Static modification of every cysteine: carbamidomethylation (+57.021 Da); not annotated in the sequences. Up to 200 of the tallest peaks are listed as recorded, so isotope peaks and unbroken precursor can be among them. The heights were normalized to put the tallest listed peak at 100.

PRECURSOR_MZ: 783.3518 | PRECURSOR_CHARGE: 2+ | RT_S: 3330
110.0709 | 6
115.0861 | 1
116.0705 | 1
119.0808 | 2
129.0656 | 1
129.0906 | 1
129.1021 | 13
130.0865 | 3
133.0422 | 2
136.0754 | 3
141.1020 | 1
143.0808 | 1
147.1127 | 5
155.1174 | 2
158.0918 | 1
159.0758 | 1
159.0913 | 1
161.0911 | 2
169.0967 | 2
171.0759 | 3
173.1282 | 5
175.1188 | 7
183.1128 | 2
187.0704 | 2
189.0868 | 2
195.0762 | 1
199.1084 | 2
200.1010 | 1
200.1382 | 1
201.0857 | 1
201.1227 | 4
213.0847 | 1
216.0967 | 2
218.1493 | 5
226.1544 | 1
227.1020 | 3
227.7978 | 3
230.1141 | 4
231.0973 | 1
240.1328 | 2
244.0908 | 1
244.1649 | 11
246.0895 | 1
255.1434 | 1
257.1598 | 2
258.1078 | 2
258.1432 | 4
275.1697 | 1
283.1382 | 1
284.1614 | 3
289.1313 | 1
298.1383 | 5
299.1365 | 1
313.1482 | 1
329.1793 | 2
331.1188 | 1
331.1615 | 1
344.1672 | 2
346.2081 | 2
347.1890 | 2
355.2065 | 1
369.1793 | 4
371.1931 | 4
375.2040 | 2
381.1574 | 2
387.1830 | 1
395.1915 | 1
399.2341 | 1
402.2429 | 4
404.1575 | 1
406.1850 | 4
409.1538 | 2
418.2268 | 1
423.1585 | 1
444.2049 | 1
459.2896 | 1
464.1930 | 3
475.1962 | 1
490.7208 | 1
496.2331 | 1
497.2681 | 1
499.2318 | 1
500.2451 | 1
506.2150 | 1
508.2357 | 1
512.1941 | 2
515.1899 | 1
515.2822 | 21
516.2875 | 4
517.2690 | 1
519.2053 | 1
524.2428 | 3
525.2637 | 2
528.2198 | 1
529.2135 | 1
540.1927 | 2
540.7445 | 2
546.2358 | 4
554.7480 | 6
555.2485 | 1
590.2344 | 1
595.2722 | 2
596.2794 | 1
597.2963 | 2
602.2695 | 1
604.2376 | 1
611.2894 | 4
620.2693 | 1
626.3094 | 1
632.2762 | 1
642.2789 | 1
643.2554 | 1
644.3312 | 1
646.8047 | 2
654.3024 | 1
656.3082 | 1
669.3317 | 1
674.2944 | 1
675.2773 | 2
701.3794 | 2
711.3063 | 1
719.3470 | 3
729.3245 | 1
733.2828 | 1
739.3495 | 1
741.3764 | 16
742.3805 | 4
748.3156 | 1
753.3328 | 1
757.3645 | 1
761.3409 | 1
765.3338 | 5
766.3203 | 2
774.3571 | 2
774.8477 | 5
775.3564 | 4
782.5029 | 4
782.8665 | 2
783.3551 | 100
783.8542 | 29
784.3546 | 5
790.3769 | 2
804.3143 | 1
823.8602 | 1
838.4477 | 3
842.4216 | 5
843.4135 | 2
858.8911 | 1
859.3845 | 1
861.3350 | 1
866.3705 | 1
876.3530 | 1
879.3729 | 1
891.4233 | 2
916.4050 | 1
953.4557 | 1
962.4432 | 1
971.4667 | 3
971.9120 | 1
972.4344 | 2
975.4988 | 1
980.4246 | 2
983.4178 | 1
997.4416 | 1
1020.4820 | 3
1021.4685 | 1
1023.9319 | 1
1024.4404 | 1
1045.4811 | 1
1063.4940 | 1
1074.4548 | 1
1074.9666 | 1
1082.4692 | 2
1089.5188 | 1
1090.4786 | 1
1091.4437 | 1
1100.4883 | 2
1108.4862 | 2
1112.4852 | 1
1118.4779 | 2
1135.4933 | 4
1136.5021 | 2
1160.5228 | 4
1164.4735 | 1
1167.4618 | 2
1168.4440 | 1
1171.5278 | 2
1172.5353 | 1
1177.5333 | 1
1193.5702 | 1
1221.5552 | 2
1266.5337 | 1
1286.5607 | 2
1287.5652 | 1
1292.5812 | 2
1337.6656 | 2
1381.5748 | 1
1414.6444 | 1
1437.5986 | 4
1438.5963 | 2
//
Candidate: KGNMDETCIDQVR
Estimated confidence: good, 90%
Modifications: only the fixed ones
Formula: C61H104N20O24S2
Theoretical neutral mass: 1564.6974 Da
Cleavages seen: 9 of 12
Protein: Lysine-rich nucleolar protein 1 (Knop1, Q9Z2Q2)
Species: Mus musculus
Order not shown by the fragments: G2-N3, C8-I9, Q11-V12
Interpreted peaks: prec++ (783.36), prec++ isotope (783.85), y1 (175.12), prec-NH3++ (774.85), prec++ 2nd isotope (784.35), prec-NH3++ isotope (775.36), y3 (402.24), b5 (546.24), y12 (1437.60), y9 (1135.49), y8 (1020.48), prec-H2O++ (774.36), y7 (891.42), b2-NH3 (169.10), y9-NH3 (1118.48), Imm-C(cam) (133.04), y2-NH3 (257.16), b6 (675.28), y9 isotope (1136.50), y12 isotope (1438.60), y6 (790.38), y10 (1266.53), y4 (517.27), y4-NH3 (500.25), y6-NH3++ (387.18), b5-H2O (528.22), b5-NH3 (529.21), b10 (1164.47), y1-NH3 (158.09), b3-NH3 (283.14)

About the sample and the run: Derived from Mus musculus. Protein digestion was performed with trypsin. The spectra come from Orbitrap Exploris 480, and fragmentation was by HCD.